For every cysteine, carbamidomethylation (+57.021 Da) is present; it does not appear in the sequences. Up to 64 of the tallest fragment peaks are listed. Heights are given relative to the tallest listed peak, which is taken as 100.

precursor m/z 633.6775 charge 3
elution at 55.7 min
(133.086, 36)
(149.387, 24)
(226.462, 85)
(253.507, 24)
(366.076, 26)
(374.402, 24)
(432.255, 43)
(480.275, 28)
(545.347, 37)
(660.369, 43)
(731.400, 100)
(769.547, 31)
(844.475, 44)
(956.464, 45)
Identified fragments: {"432.255": "y4", "545.347": "y5", "660.369": "y6", "731.400": "y7", "844.475": "y8", "956.464": "b11"}
Candidate peptides:
1. IGAGAADTLGEVIADLGISR: strong, 90%
Mods: none; Molecular formula: C81H139N23O29; Monoisotopic mass: 1898.0109 Da; Mass error: -0.1 ppm; Matched intensity: 53%; Cleavages seen: 6 of 19; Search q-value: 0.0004; Residues the ladder does not order: I1-E11, G17-R20

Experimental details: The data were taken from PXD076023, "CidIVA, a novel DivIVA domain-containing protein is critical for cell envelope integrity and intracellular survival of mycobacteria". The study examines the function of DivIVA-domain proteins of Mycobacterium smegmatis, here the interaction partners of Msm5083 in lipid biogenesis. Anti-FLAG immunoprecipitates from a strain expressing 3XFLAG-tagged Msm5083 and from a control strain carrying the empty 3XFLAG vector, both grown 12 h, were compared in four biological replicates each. Experimental condition: organism: Mycobacterium smegmatis; material: cell lysate immunoprecipitate; treatment: anti-FLAG pull-down; time: 12 h growth. Peptides were generated by digestion with trypsin. Instrument = orbitrap; fragmentation = HCD.